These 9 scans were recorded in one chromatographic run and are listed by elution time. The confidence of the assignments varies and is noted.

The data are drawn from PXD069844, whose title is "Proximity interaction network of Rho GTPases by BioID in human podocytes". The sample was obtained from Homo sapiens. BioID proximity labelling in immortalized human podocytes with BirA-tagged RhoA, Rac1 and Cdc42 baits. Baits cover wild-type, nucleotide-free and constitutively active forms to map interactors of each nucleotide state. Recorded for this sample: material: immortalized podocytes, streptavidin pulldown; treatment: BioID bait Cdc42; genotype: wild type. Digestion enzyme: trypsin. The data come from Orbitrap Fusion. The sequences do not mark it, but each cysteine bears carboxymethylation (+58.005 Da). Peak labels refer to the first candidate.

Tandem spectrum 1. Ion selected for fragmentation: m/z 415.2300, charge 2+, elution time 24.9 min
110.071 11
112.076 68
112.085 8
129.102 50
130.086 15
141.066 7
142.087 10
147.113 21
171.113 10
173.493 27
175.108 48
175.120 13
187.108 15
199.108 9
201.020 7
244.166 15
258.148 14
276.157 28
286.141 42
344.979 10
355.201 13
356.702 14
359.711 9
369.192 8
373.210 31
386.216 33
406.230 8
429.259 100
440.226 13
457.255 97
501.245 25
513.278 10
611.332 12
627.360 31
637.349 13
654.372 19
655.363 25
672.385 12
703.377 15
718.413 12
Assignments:
- 429.259: a4
- 457.255: b4
- 129.102: y1-H2O
- 386.216: b3
- 373.210: y3
- 276.157: y2
- 147.113: y1
- 130.086: y1-NH3
- 258.148: y2-H2O
- 355.201: y3-H2O
- 440.226: b4-NH3
- 369.192: b3-NH3
- 406.230: prec-H2O²⁺
Candidate peptides:
1) RTQAPT[Formyl]K, 90%
Modified residues: formylation on T6
Molecular formula: C34H60N12O12
Calculated monoisotopic mass: 828.4454 Da
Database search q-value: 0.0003

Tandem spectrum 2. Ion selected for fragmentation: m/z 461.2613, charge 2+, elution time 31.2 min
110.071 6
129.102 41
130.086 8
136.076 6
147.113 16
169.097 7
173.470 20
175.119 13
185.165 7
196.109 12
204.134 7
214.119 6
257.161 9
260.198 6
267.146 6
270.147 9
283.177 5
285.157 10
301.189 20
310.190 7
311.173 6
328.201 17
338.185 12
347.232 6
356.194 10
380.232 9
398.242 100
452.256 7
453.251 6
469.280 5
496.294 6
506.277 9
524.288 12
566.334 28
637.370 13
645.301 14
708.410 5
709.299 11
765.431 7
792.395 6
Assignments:
- 398.242: y4
- 129.102: a1
- 566.334: y6
- 301.189: y3
- 328.201: a4
- 147.113: y1
- 637.370: y7
- 338.185: b4-H2O
- 524.288: b6
- 196.109: b2-H2O
- 285.157: b3
- 356.194: b4
- 257.161: a3
- 506.277: b6-H2O
- 380.232: y4-H2O
- 130.086: y1-NH3
- 765.431: y9
- 169.097: internal AP
- 204.134: y2
- 452.256: prec-H2O²⁺
- 496.294: a6
- 267.146: b3-H2O
- 214.119: b2
- 311.173: b7²⁺
- 453.251: b5
- 283.177: y3-H2O
- 469.280: y5
- 708.410: y8
Candidate peptides:
1) [Formyl]-KGAAPAPPGK, 90%
Modified residues: formylation on the N-terminus
Molecular formula: C41H68N12O12
Calculated monoisotopic mass: 920.5080 Da
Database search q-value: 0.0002

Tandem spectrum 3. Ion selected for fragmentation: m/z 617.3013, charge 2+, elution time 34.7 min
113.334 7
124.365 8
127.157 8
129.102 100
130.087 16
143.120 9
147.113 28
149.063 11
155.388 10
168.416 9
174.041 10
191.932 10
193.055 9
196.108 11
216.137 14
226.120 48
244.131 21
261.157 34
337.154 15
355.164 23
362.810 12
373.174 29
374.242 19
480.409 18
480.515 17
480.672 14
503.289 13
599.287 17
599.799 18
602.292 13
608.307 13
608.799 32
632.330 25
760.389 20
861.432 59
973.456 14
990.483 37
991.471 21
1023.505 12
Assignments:
- 129.102: y1-H2O
- 861.432: y7
- 226.120: b2-H2O
- 990.483: y8
- 261.157: y2
- 608.799: prec-NH3²⁺
- 373.174: b3
- 147.113: y1
- 632.330: y5
- 355.164: b3-H2O
- 244.131: b2
- 760.389: y6
- 374.242: y3
- 130.087: y1-NH3
- 973.456: b8
- 216.137: a2
- 503.289: y4
- 608.307: prec-H2O²⁺
Candidate peptides:
1) [Formyl]-SKETQEELNK, 90%
Modified residues: formylation on the N-terminus
Molecular formula: C50H84N14O22
Calculated monoisotopic mass: 1232.5885 Da
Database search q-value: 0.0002

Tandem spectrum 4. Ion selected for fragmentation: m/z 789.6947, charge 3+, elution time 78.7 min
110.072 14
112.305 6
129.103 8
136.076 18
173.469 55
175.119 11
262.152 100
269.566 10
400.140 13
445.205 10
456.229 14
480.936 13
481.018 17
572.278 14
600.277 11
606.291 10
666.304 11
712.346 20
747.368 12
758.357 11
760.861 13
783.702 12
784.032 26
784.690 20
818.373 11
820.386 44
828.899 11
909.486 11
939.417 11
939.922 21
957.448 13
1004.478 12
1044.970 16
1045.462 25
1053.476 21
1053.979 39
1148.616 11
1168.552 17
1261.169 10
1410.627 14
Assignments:
- 262.152: y2
- 820.386: y7
- 1053.979: b18²⁺ M+1
- 784.032: prec-NH3³⁺
- 1053.476: b18²⁺
- 939.922: b16²⁺ M+1
- 712.346: b6
- 136.076: immonium Y
- 1168.552: b10
- 1044.970: b18-NH3²⁺
- 110.072: immonium H
- 957.448: y8
- 783.702: prec-H2O³⁺
- 600.277: y10²⁺
- 939.417: b16²⁺
- 175.119: y1
Candidate peptides:
1) Q[Ammonia-loss]PYPSRPPFDNQHSQDLDSR, 30%
2) another sequence or form, 70%

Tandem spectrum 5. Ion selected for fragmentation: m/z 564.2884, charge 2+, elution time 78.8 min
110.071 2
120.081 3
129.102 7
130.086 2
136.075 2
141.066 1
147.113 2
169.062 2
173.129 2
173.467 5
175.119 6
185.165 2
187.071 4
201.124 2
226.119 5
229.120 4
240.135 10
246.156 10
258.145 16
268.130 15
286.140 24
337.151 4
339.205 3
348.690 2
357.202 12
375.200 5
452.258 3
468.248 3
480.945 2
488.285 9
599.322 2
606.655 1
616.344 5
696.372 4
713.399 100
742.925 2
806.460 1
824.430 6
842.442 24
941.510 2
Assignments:
- 713.399: y6
- 286.140: b3
- 842.442: y7
- 258.145: a3
- 268.130: b3-H2O
- 357.202: y6²⁺
- 246.156: y2
- 488.285: y4
- 175.119: y1
- 824.430: y7-H2O
- 226.119: internal PQ
- 616.344: y5
- 375.200: y3
- 229.120: internal VE
- 187.071: b2
- 696.372: y6-NH3
- 339.205: internal PQL
- 468.248: internal EPQL
- 169.062: b2-H2O
- 599.322: y5-NH3
- 348.690: y6-NH3²⁺
- 201.124: internal TV
- 173.129: internal TV-CO
- 941.510: y8
Candidate peptides:
1) [Formyl]-GTVEPQLEAR, 80%
2) GT[Formyl]VEPQLEAR, 5%
3) another sequence or form, 15%
The peaks do not settle the modification site.

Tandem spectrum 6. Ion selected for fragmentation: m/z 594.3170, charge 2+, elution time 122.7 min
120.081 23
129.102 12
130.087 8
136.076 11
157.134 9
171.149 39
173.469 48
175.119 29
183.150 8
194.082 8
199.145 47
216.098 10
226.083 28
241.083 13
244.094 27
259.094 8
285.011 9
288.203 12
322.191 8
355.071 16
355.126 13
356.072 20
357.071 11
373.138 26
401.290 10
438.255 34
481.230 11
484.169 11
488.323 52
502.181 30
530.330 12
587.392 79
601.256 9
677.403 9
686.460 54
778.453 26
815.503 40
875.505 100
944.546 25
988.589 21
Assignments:
- 587.392: y5
- 686.460: y6
- 488.323: y4
- 199.145: internal VV
- 815.503: y7
- 171.149: internal VV-CO
- 502.181: b4
- 175.119: y1
- 226.083: b2-H2O
- 244.094: b2
- 373.138: b3
- 944.546: y8
- 241.083: internal EE-H2O
- 355.126: b3-H2O
- 288.203: y2
- 484.169: b4-H2O
- 401.290: y3
- 216.098: a2
- 601.256: b5
- 259.094: internal EE
Candidate peptides:
1) [Formyl]-SQEEVVSLLR, 85%
2) another sequence or form, 15%
Modified residues: formylation on the N-terminus
Molecular formula: C50H86N14O19
Calculated monoisotopic mass: 1186.6194 Da
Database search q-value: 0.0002

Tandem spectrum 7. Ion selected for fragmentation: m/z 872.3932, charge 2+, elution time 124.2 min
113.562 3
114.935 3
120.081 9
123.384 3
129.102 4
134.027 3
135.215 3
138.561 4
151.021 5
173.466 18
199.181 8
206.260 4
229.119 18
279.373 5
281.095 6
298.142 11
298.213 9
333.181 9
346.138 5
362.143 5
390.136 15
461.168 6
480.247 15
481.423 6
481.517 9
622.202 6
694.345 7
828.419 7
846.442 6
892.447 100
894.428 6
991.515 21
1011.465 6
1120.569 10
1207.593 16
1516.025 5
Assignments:
- 892.447: y8
- 991.515: y9
- 229.119: b2
- 1207.593: y11
- 480.247: y4
- 390.136: b3
- 1120.569: y10
- 333.181: y3
- 120.081: immonium F
- 694.345: y6
- 362.143: a3
- 129.102: y1-H2O
Candidate peptides:
1) IDCFSEVPTS[Formyl]VFGEK, 85%
2) another sequence or form, 15%
Modified residues: formylation on S10
Molecular formula: C77H114N16O28S
Calculated monoisotopic mass: 1742.7709 Da
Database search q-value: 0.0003

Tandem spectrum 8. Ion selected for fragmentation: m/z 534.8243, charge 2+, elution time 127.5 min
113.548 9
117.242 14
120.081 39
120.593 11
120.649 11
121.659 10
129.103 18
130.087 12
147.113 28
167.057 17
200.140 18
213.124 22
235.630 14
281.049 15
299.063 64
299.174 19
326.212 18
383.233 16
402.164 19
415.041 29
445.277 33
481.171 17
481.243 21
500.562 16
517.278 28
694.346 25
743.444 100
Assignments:
- 743.444: y7
- 445.277: y4
- 147.113: y1
- 213.124: b2
- 299.174: internal LGQ
- 200.140: y2-H2O
- 326.212: b3
- 129.103: y1-H2O
- 383.233: b4
- 130.087: y1-NH3
Candidate peptides:
1) [Formyl]-LALGQINIAK, 90%
Modified residues: formylation on the N-terminus
Molecular formula: C48H85N13O14
Calculated monoisotopic mass: 1067.6339 Da
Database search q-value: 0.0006

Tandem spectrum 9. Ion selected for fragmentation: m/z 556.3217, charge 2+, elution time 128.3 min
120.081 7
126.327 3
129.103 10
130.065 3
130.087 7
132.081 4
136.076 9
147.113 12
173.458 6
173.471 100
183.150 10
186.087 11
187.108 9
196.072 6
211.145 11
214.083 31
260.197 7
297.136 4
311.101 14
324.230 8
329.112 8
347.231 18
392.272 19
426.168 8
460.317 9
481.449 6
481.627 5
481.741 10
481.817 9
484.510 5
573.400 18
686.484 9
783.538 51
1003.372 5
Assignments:
- 783.538: y7
- 214.083: b2
- 392.272: y7²⁺
- 347.231: y3
- 573.400: y5
- 311.101: b3-H2O
- 147.113: y1
- 211.145: internal PI
- 186.087: a2
- 129.103: y1-H2O
- 183.150: internal PI-CO
- 460.317: y4
- 686.484: y6
- 426.168: b4
- 324.230: internal PIL
- 329.112: b3
- 130.087: y1-NH3
- 260.197: y2
- 196.072: b2-H2O
Candidate peptides:
1) [Formyl]-NADPILISLK, 85%
2) another sequence or form, 15%
Modified residues: formylation on the N-terminus
Molecular formula: C50H86N12O16
Calculated monoisotopic mass: 1110.6285 Da
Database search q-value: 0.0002